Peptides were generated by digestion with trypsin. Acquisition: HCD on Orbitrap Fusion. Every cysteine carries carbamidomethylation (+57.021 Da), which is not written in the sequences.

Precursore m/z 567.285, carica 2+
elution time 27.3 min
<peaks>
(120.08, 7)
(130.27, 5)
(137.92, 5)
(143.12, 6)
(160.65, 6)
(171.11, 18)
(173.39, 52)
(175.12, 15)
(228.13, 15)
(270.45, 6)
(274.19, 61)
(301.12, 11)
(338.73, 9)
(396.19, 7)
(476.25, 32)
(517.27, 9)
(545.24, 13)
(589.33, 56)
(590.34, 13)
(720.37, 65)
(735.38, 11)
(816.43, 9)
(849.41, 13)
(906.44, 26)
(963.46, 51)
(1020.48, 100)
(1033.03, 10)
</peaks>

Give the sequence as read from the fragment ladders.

For precursor m/z 567.285 and charge 2+: neutral mass 1132.555 Da.

Starting from water plus a proton (19.018), the y series reads from the C-terminus:
y1 175.12: +156.10 = R
y2 274.19: +99.07 = V
y4 476.25: +202.06 = a gap, perhaps A + M, or D + S
y5 589.33: +113.08 = L/I
y6 720.37: +131.04 = M
y7 849.41: +129.04 = E
y8 906.44: +57.03 = G
y9 963.46: +57.02 = G
y10 1020.48: +57.02 = G
Subtract the last y ion from the whole peptide (MH+): 113.08 = L/I

Series: b; read from: N-terminus; start: a proton (1.007):
b2 171.11: +170.10 = a gap, perhaps A + V, or G + L/I
b3 228.13: +57.02 = G
b ion 545.24: +317.11 = a gap, perhaps M + W

The steps fix LGGGEML(202.06 Da)VR, where a mass stands for residues that they leave open. L = Leu or Ile.

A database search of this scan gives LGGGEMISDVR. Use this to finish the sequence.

- SD: calculated 202.059, observed 202.06
Total: 1132.555 Da calculated, 1132.555 Da from the precursor.

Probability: 99%
Annotated peaks:
mz,ion
143.12,a2
171.11,b2
175.12,y1
228.13,b3
274.19,y2
301.12,int. GGGE
396.19,b5-H2O
476.25,y4
545.24,b6
589.33,y5
720.37,y6
849.41,y7
906.44,y8
963.46,y9
1020.48,y10